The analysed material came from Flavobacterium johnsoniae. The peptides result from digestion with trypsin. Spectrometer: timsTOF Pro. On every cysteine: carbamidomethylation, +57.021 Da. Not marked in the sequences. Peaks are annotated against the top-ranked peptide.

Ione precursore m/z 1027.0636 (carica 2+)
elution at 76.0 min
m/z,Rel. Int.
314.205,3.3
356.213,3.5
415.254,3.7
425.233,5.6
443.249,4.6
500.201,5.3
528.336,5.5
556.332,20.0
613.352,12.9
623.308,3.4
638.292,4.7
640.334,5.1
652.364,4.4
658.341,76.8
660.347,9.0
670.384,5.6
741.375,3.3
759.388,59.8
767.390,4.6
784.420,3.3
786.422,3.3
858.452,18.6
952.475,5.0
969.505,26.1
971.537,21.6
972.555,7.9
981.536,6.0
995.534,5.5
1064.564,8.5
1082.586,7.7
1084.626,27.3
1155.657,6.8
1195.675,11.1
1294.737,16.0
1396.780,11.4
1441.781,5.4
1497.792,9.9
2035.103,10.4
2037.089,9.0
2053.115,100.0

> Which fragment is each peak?
y6 = 658.341, y7 +T = 759.388, y8 +V = 858.452, y9 +I = 971.537, y10 +I = 1084.626, y11 +A = 1155.657, y15 = 1497.792, b3 +SLL = 314.205, b4 +E = 443.249, b5 +L = 556.332, b6 +G = 613.352, b7 +G = 670.384, b8 +N = 784.420, b10 +NA = 969.505, b11 +I = 1082.586, b12 +I = 1195.675, b13 +V = 1294.737, y6-H2O = 640.334, y7-H2O = 741.375, b4-H2O = 425.233, b7-H2O = 652.364, b8-NH3 = 767.390, b10-NH3 = 952.475, b11-H2O = 1064.564, a4 = 415.254, a5 = 528.336, precursor = 2053.115

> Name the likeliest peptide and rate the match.
SLLELGGNNAIIVTPDADIK (confident, 99%)

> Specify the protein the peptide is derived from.
aldehyde dehydrogenase (NAD(+)) (SAMN05444388_101725, A0A1M6QA88), residues 266 to 285; the same sequence is also encoded elsewhere (other genes: 1).